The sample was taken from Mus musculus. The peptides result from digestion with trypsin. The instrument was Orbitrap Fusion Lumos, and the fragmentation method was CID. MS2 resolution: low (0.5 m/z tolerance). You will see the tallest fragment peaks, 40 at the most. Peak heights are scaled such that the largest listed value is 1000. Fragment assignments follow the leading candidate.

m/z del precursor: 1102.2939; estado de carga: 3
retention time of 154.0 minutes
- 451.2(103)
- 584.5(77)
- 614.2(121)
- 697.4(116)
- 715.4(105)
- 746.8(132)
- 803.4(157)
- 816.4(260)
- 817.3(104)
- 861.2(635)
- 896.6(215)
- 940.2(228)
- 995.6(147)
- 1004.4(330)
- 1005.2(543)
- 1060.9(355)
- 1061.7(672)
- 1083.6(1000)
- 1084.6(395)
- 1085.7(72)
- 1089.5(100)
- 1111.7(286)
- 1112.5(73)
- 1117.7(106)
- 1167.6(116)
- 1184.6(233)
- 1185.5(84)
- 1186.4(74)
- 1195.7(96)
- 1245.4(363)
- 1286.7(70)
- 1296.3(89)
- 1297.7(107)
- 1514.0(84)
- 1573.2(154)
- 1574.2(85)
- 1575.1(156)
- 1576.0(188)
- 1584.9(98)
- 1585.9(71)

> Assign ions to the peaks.
- y(1), 451.2
- y(2), 614.2
- y(3), 715.4
- y(4), 816.4
- y(7), 1083.6
- y(8), 1184.6
- y(9), 1297.7
- y(12), 1584.9
- b(5), 1167.6
- b(5) 2+, 584.5
- b(8) 2+, 746.8
- b(9) 2+, 803.4
- b(10) 2+, 861.2
- b(11) 2+, 896.6
- b(12) 2+, 940.2
- b(13) 2+, 1004.4
- b(14) 2+, 1060.9
- b(15) 2+, 1111.7
- b(17) 2+, 1195.7
- b(18) 2+, 1245.4
- b(13)-H2O 2+, 995.6
- b(19)-H2O 2+, 1286.7
- b(7) 2+ or y(3)-H2O, 697.4
- y(4) isotope, 817.3
- y(7) isotope, 1084.6
- y(8) isotope, 1185.5
- y(12) isotope, 1585.9

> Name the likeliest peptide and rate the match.
(tmtpro)-TVTEK(tmtpro)PEVIDASELTPAVTTYK(tmtpro)
Estimated confidence: confident, 99%